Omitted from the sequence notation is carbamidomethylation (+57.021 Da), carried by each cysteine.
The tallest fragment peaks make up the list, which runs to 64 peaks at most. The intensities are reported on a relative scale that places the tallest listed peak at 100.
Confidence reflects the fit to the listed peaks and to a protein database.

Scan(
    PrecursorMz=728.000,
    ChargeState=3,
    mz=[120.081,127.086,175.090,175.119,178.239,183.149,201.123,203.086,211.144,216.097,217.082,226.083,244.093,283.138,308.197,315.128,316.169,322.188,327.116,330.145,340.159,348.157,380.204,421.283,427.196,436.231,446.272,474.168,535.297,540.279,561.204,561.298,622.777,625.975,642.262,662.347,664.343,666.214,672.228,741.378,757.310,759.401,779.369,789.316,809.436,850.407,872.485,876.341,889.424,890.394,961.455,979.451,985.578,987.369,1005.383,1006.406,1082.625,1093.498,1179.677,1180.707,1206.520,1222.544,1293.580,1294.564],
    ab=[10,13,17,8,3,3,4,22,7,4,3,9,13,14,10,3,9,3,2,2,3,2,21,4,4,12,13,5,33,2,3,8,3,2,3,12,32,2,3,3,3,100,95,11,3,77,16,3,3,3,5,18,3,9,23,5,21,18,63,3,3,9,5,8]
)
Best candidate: AMLSGPGQFAENEAN[Deamidated]EVNFR (prob. 99%)
Elemental formula: C93H140N26O33S
Share of listed intensity explained: 51%
Backbone bonds with an ion: 14 of 19
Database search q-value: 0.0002
Neutral mass: 2180.978 Da
Fragment annotation: {"120.081": "Imm-F", "175.090": "a2", "175.119": "y1", "201.123": "int LS", "203.086": "b2", "216.097": "int EN-CO", "226.083": "int EN-H2O", "244.093": "int EN", "283.138": "int PGQ", "315.128": "int AEN", "316.169": "b3", "322.188": "y2", "330.145": "int FAE-H2O", "348.157": "int FAE", "436.231": "y3", "535.297": "y4", "664.343": "y5", "779.369": "y6", "850.407": "y7", "889.424": "b9", "890.394": "y16²⁺", "979.451": "y8", "1093.498": "y9", "1222.544": "y10", "1293.580": "y11"}

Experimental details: The study's record names Spodoptera frugiperda and Trichoplusia ni. Experimental condition: strain: High Five; material: cells; extract: tryptic peptides, high pH reversed-phase prefractionated; method: MaxQuant Andromeda peak list, HCD FTMS. Proteins were subjected to digestion with trypsin. Where isotope peaks gave a fragment's charge, it was converted to its singly charged m/z.